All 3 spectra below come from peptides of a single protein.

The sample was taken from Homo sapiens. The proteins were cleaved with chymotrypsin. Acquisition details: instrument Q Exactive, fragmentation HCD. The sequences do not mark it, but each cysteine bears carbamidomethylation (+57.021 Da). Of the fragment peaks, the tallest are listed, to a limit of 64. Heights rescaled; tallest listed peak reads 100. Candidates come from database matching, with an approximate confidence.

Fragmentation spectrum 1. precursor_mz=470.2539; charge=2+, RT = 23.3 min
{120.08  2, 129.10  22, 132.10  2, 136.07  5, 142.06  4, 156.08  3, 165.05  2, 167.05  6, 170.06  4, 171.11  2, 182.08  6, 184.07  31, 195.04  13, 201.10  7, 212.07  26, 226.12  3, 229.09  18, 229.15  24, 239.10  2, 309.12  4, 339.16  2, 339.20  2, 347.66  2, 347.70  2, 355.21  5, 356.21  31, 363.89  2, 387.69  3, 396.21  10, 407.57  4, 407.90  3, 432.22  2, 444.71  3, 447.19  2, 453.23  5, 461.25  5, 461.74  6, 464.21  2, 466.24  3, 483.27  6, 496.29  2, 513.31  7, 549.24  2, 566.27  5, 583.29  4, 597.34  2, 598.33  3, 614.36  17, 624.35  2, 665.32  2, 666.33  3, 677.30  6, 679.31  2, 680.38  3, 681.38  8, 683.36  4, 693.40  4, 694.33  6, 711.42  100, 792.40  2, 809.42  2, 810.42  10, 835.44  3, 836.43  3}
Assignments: 132.10 y1; 229.15 y2; 513.31 y4; 614.36 y5; 711.42 y6; 356.21 y6++; 229.09 b2; 583.29 b5; 339.20 y3-H2O; 496.29 y4-NH3; 597.34 y5-NH3; 693.40 y6-H2O; 212.07 b2-NH3; 309.12 b3-NH3; 566.27 b5-NH3; 694.33 b6-NH3; 201.10 a2; 461.25 prec-H2O++; 461.74 prec-NH3++; 226.12 int QP; 355.21 int PTR; 483.27 int PTRQ
Suggested sequence: NNPTRQPL, almost certain

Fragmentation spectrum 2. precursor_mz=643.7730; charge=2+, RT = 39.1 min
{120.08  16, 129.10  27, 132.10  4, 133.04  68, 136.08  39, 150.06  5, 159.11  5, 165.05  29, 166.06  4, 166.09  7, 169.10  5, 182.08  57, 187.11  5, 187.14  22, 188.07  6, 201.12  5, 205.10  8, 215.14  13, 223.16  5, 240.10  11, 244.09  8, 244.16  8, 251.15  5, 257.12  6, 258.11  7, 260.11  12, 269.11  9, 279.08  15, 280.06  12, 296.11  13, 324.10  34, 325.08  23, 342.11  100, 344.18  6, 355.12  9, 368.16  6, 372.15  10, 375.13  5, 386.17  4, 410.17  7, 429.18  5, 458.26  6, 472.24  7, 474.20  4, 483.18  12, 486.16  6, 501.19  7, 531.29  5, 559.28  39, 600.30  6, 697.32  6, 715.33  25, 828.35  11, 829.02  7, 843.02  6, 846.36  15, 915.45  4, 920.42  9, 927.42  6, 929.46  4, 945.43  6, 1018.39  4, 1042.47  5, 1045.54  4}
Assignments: 182.08 y1; 342.11 y2; 215.14 b2; 344.18 b3; 472.24 b4; 600.30 b5; 715.33 b6; 846.36 b7; 945.43 b8; 324.10 y2-H2O; 697.32 b6-H2O; 828.35 b7-H2O; 927.42 b8-H2O; 187.14 a2; 368.16 int EQQ-H2O; 372.15 int QQD; 375.13 int QDM; 386.17 int EQQ; 501.19 int EQQD; 133.04 Imm-C(cam); 136.08 Imm-Y
Suggested sequence: TLEQQDMVCY, almost certain

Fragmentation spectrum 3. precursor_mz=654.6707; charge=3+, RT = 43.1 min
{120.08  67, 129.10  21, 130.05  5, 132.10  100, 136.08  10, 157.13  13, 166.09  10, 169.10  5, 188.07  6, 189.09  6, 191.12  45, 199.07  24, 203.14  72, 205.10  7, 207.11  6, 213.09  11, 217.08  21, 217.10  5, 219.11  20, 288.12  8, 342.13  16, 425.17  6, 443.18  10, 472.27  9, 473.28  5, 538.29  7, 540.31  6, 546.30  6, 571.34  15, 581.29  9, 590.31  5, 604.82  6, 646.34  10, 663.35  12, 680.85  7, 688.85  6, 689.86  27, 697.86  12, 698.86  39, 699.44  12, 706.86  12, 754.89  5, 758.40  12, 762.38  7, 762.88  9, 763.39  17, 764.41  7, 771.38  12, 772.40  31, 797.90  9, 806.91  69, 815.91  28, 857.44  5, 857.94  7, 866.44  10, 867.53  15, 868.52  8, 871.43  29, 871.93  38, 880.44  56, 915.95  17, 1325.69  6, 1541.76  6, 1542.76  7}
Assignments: 132.10 y1; 203.14 y2; 219.11 b2; 472.27 b4; 571.34 b5; 540.31 b10++; 604.82 b11++; 698.86 b13++; 772.40 b14++; 815.91 b15++; 880.44 b16++; 915.95 b17++; 646.34 b12-H2O++; 689.86 b13-H2O++; 763.39 b14-H2O++; 806.91 b15-H2O++; 871.43 b16-H2O++; 191.12 a2; 169.10 int PA; 189.09 int TS; 199.07 int SE-H2O; 213.09 int PD; 217.08 int SE; 288.12 int SEA; 342.13 int PDE; 443.18 int PDET; 120.08 Imm-F; 871.93 b16-H2O++ isotope
Suggested sequence: AFPRVKPAPDETSFSEAL, almost certain

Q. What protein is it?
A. Interleukin enhancer-binding factor 2 (ILF2, Q12905).

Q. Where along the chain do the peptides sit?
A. AFPRVKPAPDETSFSEAL (40-57), NNPTRQPL (255-262), TLEQQDMVCY (303-312).

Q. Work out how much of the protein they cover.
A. Residue count: 36 covered of 390 total (9%).